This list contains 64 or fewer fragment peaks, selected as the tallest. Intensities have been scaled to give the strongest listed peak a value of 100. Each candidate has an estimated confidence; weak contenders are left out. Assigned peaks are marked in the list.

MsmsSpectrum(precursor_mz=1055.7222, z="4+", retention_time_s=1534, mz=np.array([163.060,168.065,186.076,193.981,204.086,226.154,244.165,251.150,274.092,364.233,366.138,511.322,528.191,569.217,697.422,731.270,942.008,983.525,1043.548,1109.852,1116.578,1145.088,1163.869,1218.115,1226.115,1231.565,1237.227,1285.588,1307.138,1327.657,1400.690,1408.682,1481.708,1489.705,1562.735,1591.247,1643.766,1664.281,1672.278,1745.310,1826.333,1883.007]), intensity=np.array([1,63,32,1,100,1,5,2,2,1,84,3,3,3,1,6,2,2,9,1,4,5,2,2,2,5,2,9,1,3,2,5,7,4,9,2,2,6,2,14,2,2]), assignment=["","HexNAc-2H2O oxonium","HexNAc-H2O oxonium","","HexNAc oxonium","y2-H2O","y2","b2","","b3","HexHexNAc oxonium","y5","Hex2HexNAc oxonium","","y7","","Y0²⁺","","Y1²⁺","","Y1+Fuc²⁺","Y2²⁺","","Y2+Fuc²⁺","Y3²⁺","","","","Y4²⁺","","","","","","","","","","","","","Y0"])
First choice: LHINHNN[Glycan:HexNAc6Hex6Fuc1]LTESVGPLPK - fairly high
Modifications: an N-glycan of composition HexNAc6Hex6Fuc1 on N7
Elemental formula: C173H283N31O89
Error: +0.6 ppm
Backbone bonds with an ion: 5 of 16
Observed mass: 4218.860 Da

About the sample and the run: The enzyme used for digestion was trypsin. Peptide fragmentation: HCD.